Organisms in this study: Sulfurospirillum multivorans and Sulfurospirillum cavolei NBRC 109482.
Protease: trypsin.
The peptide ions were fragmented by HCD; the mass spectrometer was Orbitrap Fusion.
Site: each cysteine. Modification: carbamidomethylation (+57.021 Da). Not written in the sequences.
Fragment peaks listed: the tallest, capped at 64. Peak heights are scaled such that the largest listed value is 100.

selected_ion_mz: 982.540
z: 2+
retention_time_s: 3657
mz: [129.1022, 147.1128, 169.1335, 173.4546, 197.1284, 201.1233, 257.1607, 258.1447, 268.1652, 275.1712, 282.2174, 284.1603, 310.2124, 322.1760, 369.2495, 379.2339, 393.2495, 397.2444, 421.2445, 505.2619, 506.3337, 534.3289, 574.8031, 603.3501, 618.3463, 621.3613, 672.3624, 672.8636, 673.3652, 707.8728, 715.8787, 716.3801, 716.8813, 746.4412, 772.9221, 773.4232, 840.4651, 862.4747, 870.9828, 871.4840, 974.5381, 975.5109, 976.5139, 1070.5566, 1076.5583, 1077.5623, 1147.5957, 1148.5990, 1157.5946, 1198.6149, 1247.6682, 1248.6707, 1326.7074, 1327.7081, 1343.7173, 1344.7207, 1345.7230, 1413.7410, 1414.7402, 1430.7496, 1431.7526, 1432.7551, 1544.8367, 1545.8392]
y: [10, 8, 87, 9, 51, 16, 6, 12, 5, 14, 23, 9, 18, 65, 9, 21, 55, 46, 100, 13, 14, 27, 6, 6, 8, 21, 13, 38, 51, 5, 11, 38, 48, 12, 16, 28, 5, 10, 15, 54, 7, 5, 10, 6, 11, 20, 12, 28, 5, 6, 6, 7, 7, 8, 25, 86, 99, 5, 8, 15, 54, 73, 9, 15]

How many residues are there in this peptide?
It contains 18 residues.

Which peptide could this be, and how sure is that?
[Gln->pyro-Glu]-QIPVISPVATNDKLTEQK
Estimated probability: 99%
Next best: none close

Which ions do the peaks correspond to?
147.1128 y1 | 275.1712 y2 | 505.2619 y4 | 618.3463 y5 | 746.4412 y6 | 975.5109 y8 | 1076.5583 y9 | 1147.5957 y10 | 1343.7173 y12 | 672.3624 y12 2+ | 1430.7496 y13 | 715.8787 y13 2+ | 322.1760 b3 | 421.2445 b4 | 534.3289 b5 | 621.3613 b6 | 129.1022 y1-H2O | 257.1607 y2-H2O | 258.1447 y2-NH3 | 603.3501 b6-H2O | 197.1284 a2 | 393.2495 a4 | 506.3337 a5 | 268.1652 int PVA | 284.1603 int SPV | 310.2124 int IPV | 397.2444 int PVIS

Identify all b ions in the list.
b3, b4, b5 and b6.

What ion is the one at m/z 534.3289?
The ion b5 accounts for m/z 534.3289: the first 5 residues (QIPVI), charge 1+.